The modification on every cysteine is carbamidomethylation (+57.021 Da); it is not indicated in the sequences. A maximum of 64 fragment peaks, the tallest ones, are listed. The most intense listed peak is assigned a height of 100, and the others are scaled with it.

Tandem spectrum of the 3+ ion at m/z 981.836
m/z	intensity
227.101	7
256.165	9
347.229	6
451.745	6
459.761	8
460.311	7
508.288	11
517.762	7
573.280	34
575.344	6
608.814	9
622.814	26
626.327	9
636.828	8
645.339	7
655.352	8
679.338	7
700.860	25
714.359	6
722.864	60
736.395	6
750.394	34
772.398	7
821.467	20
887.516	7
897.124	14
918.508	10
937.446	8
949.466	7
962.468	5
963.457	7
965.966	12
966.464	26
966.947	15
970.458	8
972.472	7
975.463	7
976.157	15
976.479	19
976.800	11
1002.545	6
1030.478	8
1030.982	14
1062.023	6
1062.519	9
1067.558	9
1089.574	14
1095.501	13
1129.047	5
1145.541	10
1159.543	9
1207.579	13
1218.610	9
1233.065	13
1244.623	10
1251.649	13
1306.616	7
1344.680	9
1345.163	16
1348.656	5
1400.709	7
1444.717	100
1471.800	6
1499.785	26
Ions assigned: 227.101 = int(PE), 256.165 = b3, 347.229 = y3, 459.761 = b10++, 460.311 = y4, 508.288 = b11++, 575.344 = y5, 636.828 = b13++, 700.860 = b14++, 714.359 = y13-NH3++, 722.864 = y13++, 750.394 = b15++, 772.398 = y14++, 821.467 = b9, 887.516 = y8, 918.508 = b10, 962.468 = b19-H2O++, 976.157 = precursor-NH3+++, 1002.545 = y9, 1062.023 = y19++, 1062.519 = y19++ isotope, 1089.574 = y10, 1218.610 = y11, 1344.680 = y25++, 1400.709 = b14, 1444.717 = y13, 1499.785 = b15
Peptide call: AALPPRASGPPPCQVPEESDQALDLSLK, 99%
PTMs: only the fixed ones
Intensity explained: 52%
Cleavages seen: 14 of 27
Order taken from the database: A1-L3, P4-G9, P12-C13, P16-E17, Q21-L23, S26-K28

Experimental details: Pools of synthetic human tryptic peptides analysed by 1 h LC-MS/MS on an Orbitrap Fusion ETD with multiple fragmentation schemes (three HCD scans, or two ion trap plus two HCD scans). Recorded for this sample: run type: standard. MS2 fragmentation method: HCD. Material: synthetic peptides.